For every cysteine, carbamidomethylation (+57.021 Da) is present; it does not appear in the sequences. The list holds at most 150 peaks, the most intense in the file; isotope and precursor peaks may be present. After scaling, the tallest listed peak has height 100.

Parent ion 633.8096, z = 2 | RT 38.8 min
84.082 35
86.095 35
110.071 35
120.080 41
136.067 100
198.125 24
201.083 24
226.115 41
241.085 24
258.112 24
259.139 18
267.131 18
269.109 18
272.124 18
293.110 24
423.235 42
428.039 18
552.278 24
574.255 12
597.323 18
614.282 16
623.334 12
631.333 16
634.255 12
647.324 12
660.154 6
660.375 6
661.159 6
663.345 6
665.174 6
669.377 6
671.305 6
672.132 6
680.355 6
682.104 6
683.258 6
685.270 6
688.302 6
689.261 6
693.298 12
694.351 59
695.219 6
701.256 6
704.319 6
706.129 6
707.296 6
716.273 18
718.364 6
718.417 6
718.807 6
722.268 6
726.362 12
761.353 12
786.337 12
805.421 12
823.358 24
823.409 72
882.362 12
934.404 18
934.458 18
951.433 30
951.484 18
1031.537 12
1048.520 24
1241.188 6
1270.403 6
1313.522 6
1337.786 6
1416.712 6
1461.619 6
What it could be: {"AFPQEAAEFTR": "secure"}
Error: +0.5 ppm | Bonds covered: 7 of 10 | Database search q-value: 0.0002
Peak labels:
- immonium F, 120.080
- y2-NH3, 259.139
- EAA internal, 272.124
- y3, 423.235
- y4, 552.278
- y5, 623.334
- y6, 694.351
- y7, 823.409
- y8-NH3, 934.404
- y8, 951.433
- y9, 1048.520

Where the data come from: Proteolytic enzyme: trypsin.